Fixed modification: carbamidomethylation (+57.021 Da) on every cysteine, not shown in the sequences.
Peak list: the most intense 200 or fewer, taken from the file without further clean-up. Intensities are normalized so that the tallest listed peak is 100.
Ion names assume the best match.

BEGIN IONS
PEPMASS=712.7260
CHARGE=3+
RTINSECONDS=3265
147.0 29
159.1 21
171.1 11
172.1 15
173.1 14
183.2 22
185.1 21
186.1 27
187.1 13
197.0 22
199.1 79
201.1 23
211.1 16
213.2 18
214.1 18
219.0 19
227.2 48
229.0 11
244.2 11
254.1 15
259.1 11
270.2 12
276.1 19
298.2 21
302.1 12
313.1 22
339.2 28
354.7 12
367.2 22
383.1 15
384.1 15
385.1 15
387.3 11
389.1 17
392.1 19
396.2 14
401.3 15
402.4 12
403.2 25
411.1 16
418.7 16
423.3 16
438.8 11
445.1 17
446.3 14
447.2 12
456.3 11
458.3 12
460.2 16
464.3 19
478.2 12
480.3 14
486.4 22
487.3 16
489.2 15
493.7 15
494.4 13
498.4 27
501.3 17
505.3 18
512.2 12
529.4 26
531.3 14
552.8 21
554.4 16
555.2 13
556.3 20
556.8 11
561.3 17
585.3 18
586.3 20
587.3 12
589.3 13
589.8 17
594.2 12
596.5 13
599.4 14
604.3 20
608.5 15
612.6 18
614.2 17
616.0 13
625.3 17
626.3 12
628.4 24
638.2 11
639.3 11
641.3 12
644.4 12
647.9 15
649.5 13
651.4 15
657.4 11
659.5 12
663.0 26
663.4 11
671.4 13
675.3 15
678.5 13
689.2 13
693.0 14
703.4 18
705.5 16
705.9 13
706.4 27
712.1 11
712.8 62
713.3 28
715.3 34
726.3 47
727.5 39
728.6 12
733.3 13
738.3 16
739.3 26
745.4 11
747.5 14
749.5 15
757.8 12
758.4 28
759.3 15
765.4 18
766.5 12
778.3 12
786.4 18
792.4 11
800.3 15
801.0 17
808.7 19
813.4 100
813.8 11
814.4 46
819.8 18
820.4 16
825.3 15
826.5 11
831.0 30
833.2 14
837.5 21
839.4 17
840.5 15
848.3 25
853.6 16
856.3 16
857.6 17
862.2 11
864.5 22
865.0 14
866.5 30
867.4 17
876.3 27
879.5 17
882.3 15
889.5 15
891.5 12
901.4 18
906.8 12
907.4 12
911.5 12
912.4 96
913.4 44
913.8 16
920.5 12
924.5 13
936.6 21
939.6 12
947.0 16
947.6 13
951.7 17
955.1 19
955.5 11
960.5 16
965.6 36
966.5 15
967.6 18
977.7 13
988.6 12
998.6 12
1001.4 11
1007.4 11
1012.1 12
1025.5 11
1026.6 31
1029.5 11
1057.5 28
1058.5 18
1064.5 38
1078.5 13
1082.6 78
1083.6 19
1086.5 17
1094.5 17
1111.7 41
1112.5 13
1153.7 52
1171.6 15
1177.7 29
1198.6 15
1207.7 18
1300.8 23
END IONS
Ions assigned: y1 = 147.0, a2 = 199.1, b2 = 227.2, y2 = 276.1, b3 = 298.2, b4-H2O = 367.2, y3 = 423.3, b5-H2O = 480.3, b5 = 498.4, y5 = 625.3, y13^2 = 715.3, y6 = 726.3, y7 = 813.4, b17^2 = 857.6, y8 = 912.4, y8 M+1 = 913.4, b9-H2O = 965.6, b9-H2O M+1 = 966.5, y19^2 = 1012.1, y9 = 1025.5, y10 = 1082.6, y10 M+1 = 1083.6, b11 = 1111.7, b11 M+1 = 1112.5, y11 = 1153.7
Ranked matches: {"ILASLPLQFAGIVSTDSFEK": "99%"}
Modifications: none | Monoisotopic mass: 2135.1514 Da | Error: +2.2 ppm | Matched intensity: 24% | Bonds covered: 15 of 19 | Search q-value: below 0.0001 | Source protein: Adenine deaminase (ade, A9A5Z6) | Protein's organism: Nitrosopumilus maritimus | Observed mass: 2135.156 Da

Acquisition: Sample species: Nitrosopumilus maritimus SCM1. Enzymatic digestion was performed using trypsin. Tandem mass spectra were obtained on Orbitrap Fusion. MS2 resolution: low (0.5 m/z tolerance).